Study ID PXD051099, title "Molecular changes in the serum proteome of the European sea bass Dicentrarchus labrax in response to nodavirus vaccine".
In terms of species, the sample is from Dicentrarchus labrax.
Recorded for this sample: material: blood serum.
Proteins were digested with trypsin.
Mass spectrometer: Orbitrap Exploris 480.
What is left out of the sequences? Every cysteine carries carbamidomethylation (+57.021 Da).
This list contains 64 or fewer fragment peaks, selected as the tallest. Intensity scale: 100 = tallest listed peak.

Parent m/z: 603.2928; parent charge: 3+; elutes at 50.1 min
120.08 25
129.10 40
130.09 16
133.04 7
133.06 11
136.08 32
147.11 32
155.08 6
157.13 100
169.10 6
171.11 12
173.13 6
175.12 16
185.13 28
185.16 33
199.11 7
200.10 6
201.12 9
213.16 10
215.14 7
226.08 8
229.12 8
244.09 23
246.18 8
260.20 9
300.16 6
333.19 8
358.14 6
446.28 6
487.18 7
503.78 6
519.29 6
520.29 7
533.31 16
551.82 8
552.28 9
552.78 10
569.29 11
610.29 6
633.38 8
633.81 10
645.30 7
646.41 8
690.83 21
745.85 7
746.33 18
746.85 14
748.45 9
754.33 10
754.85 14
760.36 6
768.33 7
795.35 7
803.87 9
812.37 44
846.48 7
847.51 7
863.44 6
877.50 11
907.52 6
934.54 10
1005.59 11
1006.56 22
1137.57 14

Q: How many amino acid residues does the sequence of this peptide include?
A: Peptide length = 15 residues.

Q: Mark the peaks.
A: 157.13: a2+, 812.37: y13++, 129.10: y1-H2O+, 147.11: y1+, 185.13: b2+, 120.08: Imm-F, 244.09: internal DQ, 690.83: y11++, 130.09: y1-NH3+, 754.85: y12++, 1137.57: y9+, 877.50: y7+, 569.29: y9++, 633.81: y10++, 803.87: y13-NH3++, 201.12: internal LD-CO, 748.45: y6+, 246.18: y2+, 229.12: internal LD, 487.18: internal DQNE, 745.85: y12-H2O++, 300.16: b3+, 200.10: internal AQ, 358.14: internal DQN, 503.78: y8++

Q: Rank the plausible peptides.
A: ALDQNEMEEFRAQVK
Match confidence: 99%

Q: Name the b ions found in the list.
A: b2 and b3.

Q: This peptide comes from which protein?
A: Apolipoprotein M (A0A8C4EH70), residues 151 to 165.

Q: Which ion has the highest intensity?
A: m/z 157.13 is due to a2+, that is, the first 2 residues (AL), charge 1+, minus CO.

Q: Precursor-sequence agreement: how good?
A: Calculated m/z: 603.2930; error: -0.3 ppm.